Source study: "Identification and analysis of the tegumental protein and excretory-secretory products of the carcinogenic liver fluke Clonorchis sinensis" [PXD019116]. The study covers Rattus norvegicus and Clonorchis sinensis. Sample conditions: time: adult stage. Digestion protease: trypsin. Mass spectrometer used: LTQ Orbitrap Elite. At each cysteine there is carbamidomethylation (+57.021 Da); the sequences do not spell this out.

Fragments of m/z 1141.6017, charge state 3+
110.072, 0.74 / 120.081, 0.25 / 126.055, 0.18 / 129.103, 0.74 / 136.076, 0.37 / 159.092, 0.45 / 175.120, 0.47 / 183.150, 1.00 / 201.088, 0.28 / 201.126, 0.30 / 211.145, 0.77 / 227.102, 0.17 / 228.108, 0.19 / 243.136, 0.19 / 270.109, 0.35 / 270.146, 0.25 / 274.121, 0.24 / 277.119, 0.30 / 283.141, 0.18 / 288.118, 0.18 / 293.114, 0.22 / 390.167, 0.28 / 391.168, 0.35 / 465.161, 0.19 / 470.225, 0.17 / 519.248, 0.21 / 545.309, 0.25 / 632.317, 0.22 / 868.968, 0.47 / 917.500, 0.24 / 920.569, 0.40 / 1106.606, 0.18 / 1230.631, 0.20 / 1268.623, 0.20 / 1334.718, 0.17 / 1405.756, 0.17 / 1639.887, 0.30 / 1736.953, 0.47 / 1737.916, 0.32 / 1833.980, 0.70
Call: EASLSWLPIYEGDKPPPHAVEADKEIYVIR (0.90)
Theoretical neutral mass: 3421.7558 Da; Precursor mass error: +8.0 ppm; Intensity explained: 67%; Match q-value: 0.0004; Order not fixed by the main ion series: E1-A2, L4-K14, P17-H18, V20-E21, A22-D23, K24-I29
Fragment assignments:
110.072, 0.74 (imm H) / 120.081, 0.25 (none) / 126.055, 0.18 (none) / 129.103, 0.74 (none) / 136.076, 0.37 (imm Y) / 159.092, 0.45 (imm W) / 175.120, 0.47 (y1) / 183.150, 1.00 (internal LP-28) / 201.088, 0.28 (b2) / 201.126, 0.30 (none) / 211.145, 0.77 (internal LP) / 227.102, 0.17 (none) / 228.108, 0.19 (none) / 243.136, 0.19 (internal EI) / 270.109, 0.35 (b3-18) / 270.146, 0.25 (none) / 274.121, 0.24 (internal SW) / 277.119, 0.30 (none) / 283.141, 0.18 (none) / 288.118, 0.18 (b3) / 293.114, 0.22 (internal YE) / 390.167, 0.28 (none) / 391.168, 0.35 (none) / 465.161, 0.19 (internal YEGD) / 470.225, 0.17 (b5-18) / 519.248, 0.21 (none) / 545.309, 0.25 (y9-17(2+)) / 632.317, 0.22 (none) / 868.968, 0.47 (y15(2+)) / 917.500, 0.24 (y16(2+)) / 920.569, 0.40 (y7) / 1106.606, 0.18 (y9) / 1230.631, 0.20 (none) / 1268.623, 0.20 (none) / 1334.718, 0.17 (y11) / 1405.756, 0.17 (y12) / 1639.887, 0.30 (y14) / 1736.953, 0.47 (y15) / 1737.916, 0.32 (none) / 1833.980, 0.70 (y16)